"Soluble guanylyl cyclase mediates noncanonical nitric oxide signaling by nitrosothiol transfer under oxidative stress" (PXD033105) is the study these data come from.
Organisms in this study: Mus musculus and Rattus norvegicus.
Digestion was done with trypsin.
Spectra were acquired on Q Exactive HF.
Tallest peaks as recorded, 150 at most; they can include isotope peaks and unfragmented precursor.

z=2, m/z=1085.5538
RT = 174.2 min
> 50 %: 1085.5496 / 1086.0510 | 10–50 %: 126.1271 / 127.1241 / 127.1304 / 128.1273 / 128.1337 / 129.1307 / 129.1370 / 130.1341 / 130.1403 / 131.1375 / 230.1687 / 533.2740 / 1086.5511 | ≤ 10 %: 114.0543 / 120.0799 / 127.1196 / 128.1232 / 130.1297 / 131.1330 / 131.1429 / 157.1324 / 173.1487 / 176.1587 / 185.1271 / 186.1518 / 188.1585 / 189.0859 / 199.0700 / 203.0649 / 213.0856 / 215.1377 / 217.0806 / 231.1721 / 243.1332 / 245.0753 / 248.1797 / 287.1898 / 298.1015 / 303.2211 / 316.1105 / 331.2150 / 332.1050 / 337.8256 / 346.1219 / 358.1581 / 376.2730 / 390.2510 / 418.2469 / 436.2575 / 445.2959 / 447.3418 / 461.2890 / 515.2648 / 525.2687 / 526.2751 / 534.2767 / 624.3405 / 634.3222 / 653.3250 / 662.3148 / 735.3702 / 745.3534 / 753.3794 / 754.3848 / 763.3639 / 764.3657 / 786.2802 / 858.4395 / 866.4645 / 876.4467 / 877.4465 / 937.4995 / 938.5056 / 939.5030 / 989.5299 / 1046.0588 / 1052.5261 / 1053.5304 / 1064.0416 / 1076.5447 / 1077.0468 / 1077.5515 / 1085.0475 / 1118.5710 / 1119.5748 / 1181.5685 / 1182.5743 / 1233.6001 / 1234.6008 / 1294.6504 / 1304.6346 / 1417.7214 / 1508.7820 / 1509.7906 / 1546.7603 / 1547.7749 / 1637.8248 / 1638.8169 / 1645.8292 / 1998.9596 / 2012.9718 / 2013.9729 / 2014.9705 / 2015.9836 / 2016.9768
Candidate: (+229.16)-TSDETLLEDAIEVC(+45.99)K(+229.16) - 99%
Modified residues: a TMT 6/10/11-plex tag on the N-terminus, methylthio (MMTS) blocking on C14 and a TMT 6/10/11-plex tag on K15
Elemental formula: C86[13C]8H158N18[15N]2O33S2
Theoretical neutral mass: 2169.0951 Da
Mass error: -0.9 ppm
Intensity explained: 94%
Bonds covered: 14 of 14
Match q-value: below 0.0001
Identified fragments: 376.2730 y1; 525.2687 y2; 624.3405 y3; 753.3794 y4; 866.4645 y5; 937.4995 y6; 1052.5261 y7; 1181.5685 y8; 1294.6504 y9; 1508.7820 y11; 1637.8248 y12; 331.2150 b1; 418.2469 b2; 533.2740 b3; 662.3148 b4; 763.3639 b5; 876.4467 b6; 989.5299 b7; 1118.5710 b8; 1233.6001 b9; 1304.6346 b10; 1417.7214 b11; 1546.7603 b12; 1645.8292 b13; 735.3702 y4-H2O; 515.2648 b3-H2O; 745.3534 b5-H2O; 858.4395 b6-H2O; 303.2211 a1; 390.2510 a2; 634.3222 a4; 1076.5447 parent-H2O 2+; 1085.5496 parent 2+; 157.1324 int(AI-CO); 185.1271 int(AI); 203.0649 int(SD); 215.1377 int(TL); 217.0806 int(DE-CO); 243.1332 int(LE); 245.0753 int(DE); 298.1015 int(EDA-H2O); 316.1105 int(EDA); 332.1050 int(SDE); 346.1219 int(DET); 358.1581 int(LED); 230.1687 whole tag; 126.1271 reporter; 127.1196 reporter; 127.1241 reporter; 127.1304 reporter; 128.1232 reporter; 128.1273 reporter; 128.1337 reporter; 129.1307 reporter; 129.1370 reporter; 130.1297 reporter; 130.1341 reporter; 130.1403 reporter; 131.1330 reporter; 131.1375 reporter; 131.1429 reporter; 231.1721 whole tag iso1; 526.2751 y2 iso1; 534.2767 b3 iso1; 754.3848 y4 iso1; 764.3657 b5 iso1; 877.4465 b6 iso1; 938.5056 y6 iso1; 939.5030 y6 iso2; 1053.5304 y7 iso1; 1077.0468 parent-H2O 2+ iso1; 1077.5515 parent-H2O 2+ iso2; 1086.0510 parent 2+ iso1; 1086.5511 parent 2+ iso2; 1119.5748 b8 iso1; 1182.5743 y8 iso1; 1234.6008 b9 iso1; 1547.7749 b12 iso1; 1638.8169 y12 iso1